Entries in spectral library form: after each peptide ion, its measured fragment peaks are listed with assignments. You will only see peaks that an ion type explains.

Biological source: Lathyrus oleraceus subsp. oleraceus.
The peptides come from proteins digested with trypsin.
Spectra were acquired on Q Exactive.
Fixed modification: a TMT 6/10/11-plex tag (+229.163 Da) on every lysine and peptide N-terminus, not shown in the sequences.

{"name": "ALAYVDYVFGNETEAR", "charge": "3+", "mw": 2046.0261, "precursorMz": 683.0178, "msms": [[112.087, 2, "imm R-NH3"], [120.081, 27, "imm F"], [136.076, 78, "imm Y"], [158.092, 6, "y1-NH3"], [172.072, 3, "int GN"], [175.119, 14, "y1"], [205.097, 3, "int FG"], [213.087, 2, "int ET-H2O"], [215.103, 6, "int VD"], [226.082, 2, "int NE-H2O"], [229.130, 4, "y2-NH3"], [230.170, 13, "whole tag"], [231.097, 2, "int ET"], [244.093, 2, "int NE"], [246.156, 18, "y2"], [251.103, 6, "int DY-CO"], [273.212, 7, "a1"], [279.097, 2, "int DY"], [301.207, 17, "b1"], [319.140, 3, "int FGN"], [375.198, 4, "y3"], [378.165, 3, "int YVD"], [386.296, 5, "a2"], [414.291, 25, "b2"], [457.333, 4, "a3"], [476.247, 9, "y4"], [485.329, 57, "b3"], [587.279, 2, "y5-H2O"], [605.290, 3, "y5"], [620.397, 10, "a4"], [648.392, 54, "b4"], [702.306, 2, "y6-NH3"], [719.332, 7, "y6"], [719.466, 2, "a5"], [747.461, 12, "b5"], [759.328, 5, "y7-NH3"], [776.353, 31, "y7"], [862.487, 100, "b6"], [906.396, 2, "y8-NH3"], [923.422, 36, "y8"], [997.557, 5, "a7"], [1022.492, 6, "y9"], [1025.551, 10, "b7"], [1185.555, 2, "y10"]]}
Estimated probability: 99%

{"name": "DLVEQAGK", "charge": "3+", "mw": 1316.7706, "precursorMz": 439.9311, "msms": [[230.170, 29, "whole tag"], [240.098, 7, "int EQ-H2O"], [258.109, 1, "int EQ"], [345.197, 84, "b1"], [376.276, 20, "y1"], [430.286, 34, "a2"], [433.297, 77, "y2"], [458.281, 100, "b2"], [504.335, 36, "y3"], [529.355, 16, "a3"], [557.350, 70, "b3"], [615.365, 10, "y4-NH3"], [632.393, 1, "y4"], [658.397, 7, "a4"], [686.392, 26, "b4"], [814.449, 1, "b5"]]}
Estimated probability: 99%

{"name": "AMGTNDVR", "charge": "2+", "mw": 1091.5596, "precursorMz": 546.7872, "msms": [[112.088, 3, "imm R-NH3"], [158.092, 11, "y1-NH3"], [159.076, 1, "int GT"], [175.119, 41, "y1"], [230.077, 3, "int ND"], [230.170, 39, "whole tag"], [256.177, 1, "y2-H2O"], [257.161, 12, "y2-NH3"], [273.212, 9, "a1"], [274.187, 100, "y2"], [301.207, 17, "b1"], [331.124, 2, "int TND"], [388.147, 2, "int GTND"], [404.253, 3, "a2"], [432.248, 11, "b2"], [486.231, 1, "y4-NH3"], [489.270, 11, "b3"], [562.322, 4, "a4"], [572.306, 2, "b4-H2O"], [590.317, 6, "b4"], [676.367, 2, "a5"], [704.359, 9, "b5"], [792.368, 3, "y7"], [819.387, 33, "b6"], [1092.570, 6, "prec"]]}
Estimated probability: 99%

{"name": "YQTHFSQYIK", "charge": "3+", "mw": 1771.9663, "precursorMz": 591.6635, "msms": [[110.072, 100, "imm H"], [120.081, 36, "imm F"], [136.076, 11, "imm Y"], [211.118, 7, "int TH-CO"], [216.098, 9, "int SQ"], [230.170, 64, "whole tag"], [239.114, 3, "int TH"], [257.140, 4, "int HF-CO"], [285.134, 4, "int HF"], [365.238, 8, "a1"], [371.198, 6, "b4-H2O++"], [376.275, 63, "y1"], [393.233, 28, "b1"], [489.359, 42, "y2"], [493.298, 6, "a2"], [521.292, 57, "b2"], [561.281, 3, "b7++"], [594.345, 28, "a3"], [604.329, 29, "b3-H2O"], [622.339, 74, "b3"], [652.423, 24, "y3"], [731.402, 90, "a4"], [759.398, 56, "b4"], [763.454, 10, "y4-NH3"], [780.481, 6, "y4"], [867.513, 16, "y5"], [878.472, 5, "a5"], [906.465, 8, "b5"], [975.489, 13, "b6-H2O"], [993.496, 13, "b6"]]}
Estimated probability: 99%

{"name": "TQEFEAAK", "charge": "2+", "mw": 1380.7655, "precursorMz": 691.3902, "msms": [[120.081, 3, "imm F"], [230.170, 100, "whole tag"], [303.223, 15, "a1"], [331.218, 32, "b1"], [348.154, 3, "int FEA"], [376.275, 41, "y1"], [431.281, 7, "a2"], [447.313, 25, "y2"], [459.276, 21, "b2"], [518.351, 26, "y3"], [560.323, 29, "a3"], [588.319, 46, "b3"], [629.382, 5, "y4-H2O"], [647.393, 12, "y4"], [682.387, 4, "prec-H2O++"], [682.877, 6, "prec-NH3++"], [707.393, 11, "a4"], [735.388, 17, "b4"], [794.460, 24, "y5"], [836.438, 15, "a5"], [864.429, 53, "b5"], [923.502, 10, "y6"], [935.471, 32, "b6"], [1006.506, 11, "b7"], [1051.569, 7, "y7"], [1381.774, 76, "prec"]]}
Estimated probability: 99%